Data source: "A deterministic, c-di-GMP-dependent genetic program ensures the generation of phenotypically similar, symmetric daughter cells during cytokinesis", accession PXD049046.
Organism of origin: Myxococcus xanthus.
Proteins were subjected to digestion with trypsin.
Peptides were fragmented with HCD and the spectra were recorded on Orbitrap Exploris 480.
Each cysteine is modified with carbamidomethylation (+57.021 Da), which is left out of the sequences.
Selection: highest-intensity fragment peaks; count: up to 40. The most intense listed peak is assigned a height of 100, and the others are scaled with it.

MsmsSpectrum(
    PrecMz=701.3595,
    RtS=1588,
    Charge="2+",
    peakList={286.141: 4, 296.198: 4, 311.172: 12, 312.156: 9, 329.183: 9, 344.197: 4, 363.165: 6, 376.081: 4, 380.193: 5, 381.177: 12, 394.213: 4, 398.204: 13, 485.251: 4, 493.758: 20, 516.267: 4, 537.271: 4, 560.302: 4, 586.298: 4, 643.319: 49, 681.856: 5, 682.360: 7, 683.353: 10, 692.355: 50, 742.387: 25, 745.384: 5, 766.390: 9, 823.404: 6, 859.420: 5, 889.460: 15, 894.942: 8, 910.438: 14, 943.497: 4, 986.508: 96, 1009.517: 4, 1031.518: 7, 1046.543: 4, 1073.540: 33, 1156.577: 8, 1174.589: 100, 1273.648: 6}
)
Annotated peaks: 485.25 = y3, 586.30 = y4, 643.32 = y5, 742.39 = y6, 889.46 = y7, 986.51 = y8, 493.76 = y8^2, 1073.54 = y9, 537.27 = y9^2, 1174.59 = y10, 1273.65 = y11, 329.18 = b3, 1156.58 = y10-18, 311.17 = b3-18, 312.16 = b3-17, 398.20 = b4-18, 692.36 = precursor-18^2, 286.14 = internal TSP, 344.20 = internal PFV
First choice: QVTSPFVGTFYR
Confidence: high
Modifications: none
Formula: C66H96N16O18
Calculated monoisotopic mass: 1400.7089 Da
Precursor mass error: -3.1 ppm
Matched intensity: 78%
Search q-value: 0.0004
Termini: one end was not made by the enzyme